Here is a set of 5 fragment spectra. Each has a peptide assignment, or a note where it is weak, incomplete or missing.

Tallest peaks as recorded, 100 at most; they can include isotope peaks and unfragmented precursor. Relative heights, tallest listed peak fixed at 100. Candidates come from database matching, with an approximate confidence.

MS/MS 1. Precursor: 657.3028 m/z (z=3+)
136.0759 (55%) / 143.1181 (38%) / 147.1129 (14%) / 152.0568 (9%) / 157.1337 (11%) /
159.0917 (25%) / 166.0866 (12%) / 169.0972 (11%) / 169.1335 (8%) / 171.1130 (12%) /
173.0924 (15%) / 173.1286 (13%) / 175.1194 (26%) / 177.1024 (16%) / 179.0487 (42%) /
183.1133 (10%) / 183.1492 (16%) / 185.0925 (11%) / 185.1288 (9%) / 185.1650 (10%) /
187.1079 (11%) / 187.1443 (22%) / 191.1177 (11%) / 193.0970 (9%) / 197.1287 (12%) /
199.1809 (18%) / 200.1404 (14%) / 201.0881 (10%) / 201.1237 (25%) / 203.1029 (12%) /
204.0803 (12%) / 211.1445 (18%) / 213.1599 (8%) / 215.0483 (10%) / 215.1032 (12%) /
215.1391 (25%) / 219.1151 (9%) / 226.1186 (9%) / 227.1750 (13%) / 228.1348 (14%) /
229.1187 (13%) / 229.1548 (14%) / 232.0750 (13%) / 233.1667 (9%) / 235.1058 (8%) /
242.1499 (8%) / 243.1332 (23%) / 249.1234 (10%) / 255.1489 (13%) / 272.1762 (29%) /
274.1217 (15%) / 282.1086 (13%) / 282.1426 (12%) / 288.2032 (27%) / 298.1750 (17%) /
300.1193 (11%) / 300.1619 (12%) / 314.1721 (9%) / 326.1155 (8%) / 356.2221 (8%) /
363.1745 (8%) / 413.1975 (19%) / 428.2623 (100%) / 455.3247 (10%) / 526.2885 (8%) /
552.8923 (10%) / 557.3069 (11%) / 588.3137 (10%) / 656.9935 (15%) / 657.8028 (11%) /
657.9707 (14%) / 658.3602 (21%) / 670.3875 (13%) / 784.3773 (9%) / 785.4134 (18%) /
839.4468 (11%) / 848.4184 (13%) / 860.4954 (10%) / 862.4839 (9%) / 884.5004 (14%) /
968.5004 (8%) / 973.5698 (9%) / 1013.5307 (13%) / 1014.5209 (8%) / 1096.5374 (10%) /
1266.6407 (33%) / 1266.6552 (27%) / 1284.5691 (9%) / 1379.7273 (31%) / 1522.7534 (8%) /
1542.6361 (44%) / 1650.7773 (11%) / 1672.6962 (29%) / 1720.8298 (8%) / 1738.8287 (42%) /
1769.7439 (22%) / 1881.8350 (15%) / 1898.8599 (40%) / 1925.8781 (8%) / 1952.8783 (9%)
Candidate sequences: no reliable match

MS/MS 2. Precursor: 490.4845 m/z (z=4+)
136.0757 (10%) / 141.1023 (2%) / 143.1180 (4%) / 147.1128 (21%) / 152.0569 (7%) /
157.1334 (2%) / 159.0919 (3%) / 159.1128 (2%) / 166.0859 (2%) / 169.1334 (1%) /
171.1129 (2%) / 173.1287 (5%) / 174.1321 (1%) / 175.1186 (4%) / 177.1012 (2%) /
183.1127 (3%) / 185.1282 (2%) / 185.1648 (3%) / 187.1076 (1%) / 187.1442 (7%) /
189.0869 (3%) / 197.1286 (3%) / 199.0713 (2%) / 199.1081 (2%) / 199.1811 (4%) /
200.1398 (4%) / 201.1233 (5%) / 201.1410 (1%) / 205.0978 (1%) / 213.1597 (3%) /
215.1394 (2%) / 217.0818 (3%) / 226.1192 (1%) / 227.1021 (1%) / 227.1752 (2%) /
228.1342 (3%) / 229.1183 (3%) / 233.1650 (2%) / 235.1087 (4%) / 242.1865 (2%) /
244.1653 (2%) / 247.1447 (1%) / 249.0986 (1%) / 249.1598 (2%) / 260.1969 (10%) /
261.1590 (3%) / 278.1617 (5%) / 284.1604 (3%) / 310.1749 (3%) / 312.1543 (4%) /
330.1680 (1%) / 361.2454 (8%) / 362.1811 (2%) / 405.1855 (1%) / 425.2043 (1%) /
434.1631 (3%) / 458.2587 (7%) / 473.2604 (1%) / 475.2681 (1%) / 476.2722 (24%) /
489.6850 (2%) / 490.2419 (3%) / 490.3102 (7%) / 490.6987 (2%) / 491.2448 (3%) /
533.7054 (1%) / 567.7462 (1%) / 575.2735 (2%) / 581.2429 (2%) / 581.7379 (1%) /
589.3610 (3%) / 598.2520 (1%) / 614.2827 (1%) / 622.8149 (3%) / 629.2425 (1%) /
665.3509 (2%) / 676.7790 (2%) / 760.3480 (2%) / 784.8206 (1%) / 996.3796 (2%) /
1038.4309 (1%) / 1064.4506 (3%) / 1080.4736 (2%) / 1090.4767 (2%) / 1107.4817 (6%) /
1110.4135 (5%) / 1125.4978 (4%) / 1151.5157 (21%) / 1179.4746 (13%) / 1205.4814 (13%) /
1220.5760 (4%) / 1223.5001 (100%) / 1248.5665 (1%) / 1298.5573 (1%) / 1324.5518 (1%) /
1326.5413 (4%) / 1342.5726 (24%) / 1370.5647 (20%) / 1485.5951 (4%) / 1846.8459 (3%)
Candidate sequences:
1. LNEHFLNTTDFLDTIK plus a calcium ion in place of two protons (+37.947 Da), site not determined (confidence 40%)
Assigned peaks: 147.1128 y1; 187.1442 internal-TI-CO; 189.0869 internal-DT-CO; 197.1286 internal-TI-H2O; 199.0713 internal-DT-H2O; 200.1398 a2; 201.1233 internal-LD-CO; 201.1410 a2 iso1; 215.1394 internal-TI; 217.0818 internal-DT; 228.1342 b2; 229.1183 internal-LD; 233.1650 internal-FL-CO; 242.1865 y2-H2O; 260.1969 y2; 261.1590 internal-FL; 312.1543 b5-H2O++; 330.1680 internal-LDT; 361.2454 y3; 458.2587 y4-H2O; 476.2722 y4; 589.3610 y5; 676.7790 b11-H2O++; 1205.4814 b10-H2O; 1223.5001 b10; 1342.5726 a11; 1370.5647 b11

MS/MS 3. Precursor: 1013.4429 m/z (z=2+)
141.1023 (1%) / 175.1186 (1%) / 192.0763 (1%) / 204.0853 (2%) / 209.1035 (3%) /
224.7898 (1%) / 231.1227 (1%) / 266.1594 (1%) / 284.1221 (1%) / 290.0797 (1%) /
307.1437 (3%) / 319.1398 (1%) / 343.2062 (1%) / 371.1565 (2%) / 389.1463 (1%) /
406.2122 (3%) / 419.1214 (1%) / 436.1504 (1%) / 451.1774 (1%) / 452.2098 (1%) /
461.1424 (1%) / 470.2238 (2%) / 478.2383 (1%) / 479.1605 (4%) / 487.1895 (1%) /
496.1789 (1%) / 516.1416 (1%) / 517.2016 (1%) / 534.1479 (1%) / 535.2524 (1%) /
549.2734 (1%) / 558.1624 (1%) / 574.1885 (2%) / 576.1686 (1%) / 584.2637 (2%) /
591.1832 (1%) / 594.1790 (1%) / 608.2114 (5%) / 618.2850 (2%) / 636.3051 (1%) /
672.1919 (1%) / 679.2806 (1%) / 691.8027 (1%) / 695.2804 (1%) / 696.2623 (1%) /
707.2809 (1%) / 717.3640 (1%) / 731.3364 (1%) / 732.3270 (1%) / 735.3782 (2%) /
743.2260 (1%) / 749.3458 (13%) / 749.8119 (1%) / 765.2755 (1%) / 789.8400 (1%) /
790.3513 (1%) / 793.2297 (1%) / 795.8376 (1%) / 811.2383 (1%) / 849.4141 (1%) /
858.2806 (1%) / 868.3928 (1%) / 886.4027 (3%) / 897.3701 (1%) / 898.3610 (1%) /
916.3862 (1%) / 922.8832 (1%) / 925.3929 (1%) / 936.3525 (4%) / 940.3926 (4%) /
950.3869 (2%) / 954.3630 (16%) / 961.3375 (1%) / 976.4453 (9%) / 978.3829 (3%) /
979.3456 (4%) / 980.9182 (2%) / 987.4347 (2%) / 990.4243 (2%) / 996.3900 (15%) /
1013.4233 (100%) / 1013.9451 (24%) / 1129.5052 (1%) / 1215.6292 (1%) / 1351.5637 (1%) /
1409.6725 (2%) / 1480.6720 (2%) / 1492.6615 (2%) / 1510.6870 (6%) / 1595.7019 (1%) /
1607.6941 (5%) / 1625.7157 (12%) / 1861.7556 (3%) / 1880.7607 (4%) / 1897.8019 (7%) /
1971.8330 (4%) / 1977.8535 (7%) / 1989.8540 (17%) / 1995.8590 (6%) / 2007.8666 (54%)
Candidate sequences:
1. EGVDDQESLRPSNQQASK + a calcium ion in place of two protons (+37.947 Da) (site open) (confidence 40%)
Assigned peaks: 793.2297 b7-H2O; 811.2383 b7; 940.3926 b17++; 1215.6292 y11; 1510.6870 y13; 1607.6941 y14-H2O; 1625.7157 y14; 1861.7556 b17-H2O

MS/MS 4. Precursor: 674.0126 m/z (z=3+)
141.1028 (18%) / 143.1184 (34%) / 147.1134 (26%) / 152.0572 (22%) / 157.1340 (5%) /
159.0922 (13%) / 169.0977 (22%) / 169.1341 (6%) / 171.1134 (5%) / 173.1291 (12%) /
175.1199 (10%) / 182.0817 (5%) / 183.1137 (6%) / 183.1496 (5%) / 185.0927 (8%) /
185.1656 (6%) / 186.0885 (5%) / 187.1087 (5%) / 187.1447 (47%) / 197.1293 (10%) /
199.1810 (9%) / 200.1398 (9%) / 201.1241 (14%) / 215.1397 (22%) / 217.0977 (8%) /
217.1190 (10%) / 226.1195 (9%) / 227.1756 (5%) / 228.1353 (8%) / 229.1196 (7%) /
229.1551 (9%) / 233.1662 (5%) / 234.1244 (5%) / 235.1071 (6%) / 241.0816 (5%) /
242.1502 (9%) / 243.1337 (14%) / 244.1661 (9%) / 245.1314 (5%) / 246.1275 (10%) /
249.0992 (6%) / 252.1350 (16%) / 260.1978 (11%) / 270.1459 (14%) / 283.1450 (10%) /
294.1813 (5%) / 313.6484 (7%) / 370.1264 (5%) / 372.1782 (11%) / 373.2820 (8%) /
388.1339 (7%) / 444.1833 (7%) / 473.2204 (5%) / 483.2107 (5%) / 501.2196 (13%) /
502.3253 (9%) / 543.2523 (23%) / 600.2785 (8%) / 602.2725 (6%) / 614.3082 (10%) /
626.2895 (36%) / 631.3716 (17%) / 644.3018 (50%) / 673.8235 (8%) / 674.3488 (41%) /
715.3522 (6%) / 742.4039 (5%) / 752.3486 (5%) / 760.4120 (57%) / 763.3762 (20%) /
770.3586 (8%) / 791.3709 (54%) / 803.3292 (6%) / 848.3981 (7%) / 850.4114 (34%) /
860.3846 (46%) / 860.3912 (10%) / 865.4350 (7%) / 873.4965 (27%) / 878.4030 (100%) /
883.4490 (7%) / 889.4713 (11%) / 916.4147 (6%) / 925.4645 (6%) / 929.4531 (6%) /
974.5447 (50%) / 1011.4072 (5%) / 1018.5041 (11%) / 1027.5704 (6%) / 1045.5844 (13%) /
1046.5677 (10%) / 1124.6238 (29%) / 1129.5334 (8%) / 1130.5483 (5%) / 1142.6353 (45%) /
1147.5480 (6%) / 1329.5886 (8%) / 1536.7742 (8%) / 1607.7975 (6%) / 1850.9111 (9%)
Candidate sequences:
1. [Carbamidomethyl]-DRDVTFSPATIEEELIK (confidence 60%)
2. D[Carbamidomethyl]RDVTFSPATIEEELIK (confidence 5%)
3. DRD[Carbamidomethyl]VTFSPATIEEELIK (confidence 5%)
The doubt is over which residue is modified.
Assigned peaks under the best match: 141.1028 internal-PA-CO; 147.1134 y1; 169.0977 internal-PA; 173.1291 internal-VT-CO; 183.1137 internal-VT-H2O; 185.0927 internal-SP; 187.1447 y3++; 197.1293 internal-TI-H2O; 199.1810 internal-LI-CO; 201.1241 internal-VT; 215.1397 internal-TI; 217.0977 internal-FS-H2O; 227.1756 internal-LI; 235.1071 internal-FS; 243.1337 internal-IE; 252.1350 internal-PAT-H2O; 260.1978 y2; 270.1459 internal-PAT; 313.6484 b5-H2O++; 370.1264 internal-EEE-H2O; 372.1782 internal-IEE; 373.2820 y3; 388.1339 internal-EEE; 444.1833 b3; 501.2196 internal-IEEE; 502.3253 y4; 543.2523 b4; 626.2895 b5-H2O; 631.3716 y5; 644.3018 b5; 742.4039 y6-H2O; 760.4120 y6; 763.3762 a6; 791.3709 b6; 850.4114 a7; 860.3912 b7-H2O; 873.4965 y7; 878.4030 b7; 974.5447 y8; 1027.5704 y9-H2O; 1045.5844 y9; 1124.6238 y10-H2O; 1129.5334 b10-H2O; 1142.6353 y10; 1147.5480 b10

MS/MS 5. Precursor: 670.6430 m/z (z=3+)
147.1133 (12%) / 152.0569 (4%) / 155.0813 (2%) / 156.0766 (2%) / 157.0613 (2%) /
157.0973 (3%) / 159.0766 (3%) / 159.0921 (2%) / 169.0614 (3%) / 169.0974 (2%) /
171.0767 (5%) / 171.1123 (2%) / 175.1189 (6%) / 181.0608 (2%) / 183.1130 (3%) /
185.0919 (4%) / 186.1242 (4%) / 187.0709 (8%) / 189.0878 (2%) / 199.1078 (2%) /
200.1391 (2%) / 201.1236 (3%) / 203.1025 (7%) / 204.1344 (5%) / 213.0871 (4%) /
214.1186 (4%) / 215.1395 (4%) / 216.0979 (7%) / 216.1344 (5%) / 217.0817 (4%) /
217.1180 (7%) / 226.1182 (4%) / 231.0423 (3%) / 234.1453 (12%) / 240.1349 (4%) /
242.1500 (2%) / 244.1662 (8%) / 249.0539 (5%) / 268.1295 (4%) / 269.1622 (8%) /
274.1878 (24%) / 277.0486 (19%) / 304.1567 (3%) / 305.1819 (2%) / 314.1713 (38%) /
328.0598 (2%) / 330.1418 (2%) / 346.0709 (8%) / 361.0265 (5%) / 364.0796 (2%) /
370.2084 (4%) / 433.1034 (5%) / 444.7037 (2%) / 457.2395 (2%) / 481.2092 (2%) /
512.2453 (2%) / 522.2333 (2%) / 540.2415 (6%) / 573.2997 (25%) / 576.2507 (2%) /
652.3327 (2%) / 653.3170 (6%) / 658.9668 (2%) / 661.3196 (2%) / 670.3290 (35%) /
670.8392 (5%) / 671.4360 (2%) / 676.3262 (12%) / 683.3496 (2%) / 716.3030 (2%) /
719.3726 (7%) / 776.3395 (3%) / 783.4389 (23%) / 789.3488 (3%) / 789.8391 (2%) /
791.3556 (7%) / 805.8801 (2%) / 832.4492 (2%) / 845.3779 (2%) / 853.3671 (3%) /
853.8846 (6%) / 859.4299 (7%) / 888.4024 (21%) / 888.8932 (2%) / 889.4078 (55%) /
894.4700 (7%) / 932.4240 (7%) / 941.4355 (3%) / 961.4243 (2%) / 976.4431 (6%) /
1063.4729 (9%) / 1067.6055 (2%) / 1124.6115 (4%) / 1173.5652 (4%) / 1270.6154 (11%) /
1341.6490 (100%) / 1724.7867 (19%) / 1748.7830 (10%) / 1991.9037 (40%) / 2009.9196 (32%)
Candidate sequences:
1. EGVDDQESLRPSNQQASK with a sodium ion in place of a proton (+21.982 Da) (unlocalised) (confidence 40%)
Assigned peaks: 147.1133 y1; 159.0766 a2; 169.0614 b2-H2O; 187.0709 b2; 216.1344 y2-H2O; 217.1180 y2-NH3; 234.1453 y2; 268.1295 b3-H2O; 305.1819 y3; 576.2507 b10++; 716.3030 b13-H2O++; 789.3488 b14++; 853.3671 b15++; 853.8846 y15-H2O++; 859.4299 y8; 888.8932 b16++; 1724.7867 y15; 2009.9196 parent

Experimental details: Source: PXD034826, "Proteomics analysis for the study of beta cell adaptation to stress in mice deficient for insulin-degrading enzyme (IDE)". Biological source: Mus musculus. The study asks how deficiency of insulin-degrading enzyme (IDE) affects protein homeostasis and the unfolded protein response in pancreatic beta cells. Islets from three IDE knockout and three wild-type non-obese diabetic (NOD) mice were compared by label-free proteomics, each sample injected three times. Digest: trypsin. MS used: timsTOF. The software merged each recognised isotope cluster into one peak at charge 1.